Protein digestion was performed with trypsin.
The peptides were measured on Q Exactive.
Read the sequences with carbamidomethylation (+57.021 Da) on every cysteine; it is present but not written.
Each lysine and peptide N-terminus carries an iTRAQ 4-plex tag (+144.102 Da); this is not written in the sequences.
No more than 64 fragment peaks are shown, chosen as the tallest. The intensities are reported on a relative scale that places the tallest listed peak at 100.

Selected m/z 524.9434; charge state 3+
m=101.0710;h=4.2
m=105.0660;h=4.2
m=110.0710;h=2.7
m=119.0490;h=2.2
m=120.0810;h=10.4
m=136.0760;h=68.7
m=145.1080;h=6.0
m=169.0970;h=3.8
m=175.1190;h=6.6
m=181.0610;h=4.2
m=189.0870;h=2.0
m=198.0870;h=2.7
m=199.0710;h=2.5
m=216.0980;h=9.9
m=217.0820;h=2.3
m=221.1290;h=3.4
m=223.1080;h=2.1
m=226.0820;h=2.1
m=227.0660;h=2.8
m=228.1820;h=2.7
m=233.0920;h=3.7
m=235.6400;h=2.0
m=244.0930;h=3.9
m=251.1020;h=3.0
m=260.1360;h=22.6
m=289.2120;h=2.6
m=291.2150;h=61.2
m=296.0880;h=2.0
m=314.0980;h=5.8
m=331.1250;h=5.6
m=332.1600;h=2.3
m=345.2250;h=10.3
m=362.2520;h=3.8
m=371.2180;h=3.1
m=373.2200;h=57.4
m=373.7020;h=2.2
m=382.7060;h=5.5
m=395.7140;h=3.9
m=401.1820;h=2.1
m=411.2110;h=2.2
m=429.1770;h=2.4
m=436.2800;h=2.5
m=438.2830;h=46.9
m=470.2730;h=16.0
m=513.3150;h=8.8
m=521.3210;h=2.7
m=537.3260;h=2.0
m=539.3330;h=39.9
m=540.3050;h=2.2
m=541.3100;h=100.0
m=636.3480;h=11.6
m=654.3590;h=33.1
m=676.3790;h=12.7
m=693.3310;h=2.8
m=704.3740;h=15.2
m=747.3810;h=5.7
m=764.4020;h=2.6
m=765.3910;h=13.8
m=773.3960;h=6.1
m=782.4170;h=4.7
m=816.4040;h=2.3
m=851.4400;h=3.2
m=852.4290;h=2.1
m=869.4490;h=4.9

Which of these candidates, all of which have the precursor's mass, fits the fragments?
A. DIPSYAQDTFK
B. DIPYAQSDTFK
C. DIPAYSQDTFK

C
Series b and y, matched ions: 8 for A, 9 for B and 11 for C.

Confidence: very high, 99%
Identified fragments:
mz,ion
101.0710,imm(Q)
120.0810,imm(F)
136.0760,imm(Y)
145.1080,cleaved tag
169.0970,internal-PA
189.0870,internal-DT-CO
198.0870,internal-SQ-H2O
199.0710,internal-DT-H2O
216.0980,internal-SQ
217.0820,internal-DT
223.1080,internal-YS-CO
233.0920,internal-YS-H2O
244.0930,internal-QD
251.1020,internal-YS
260.1360,b1
291.2150,y1
331.1250,internal-SQD
332.1600,internal-PAY
345.2250,a2
373.2200,b2
382.7060,y5-H2O++
438.2830,y2
470.2730,b3
513.3150,a4
521.3210,y3-H2O
539.3330,y3
541.3100,b4
636.3480,y4-H2O
654.3590,y4
676.3790,a5
704.3740,b5
764.4020,y5-H2O
765.3910,y5-NH3
773.3960,b6-H2O
782.4170,y5
851.4400,y6-H2O
852.4290,y6-NH3
869.4490,y6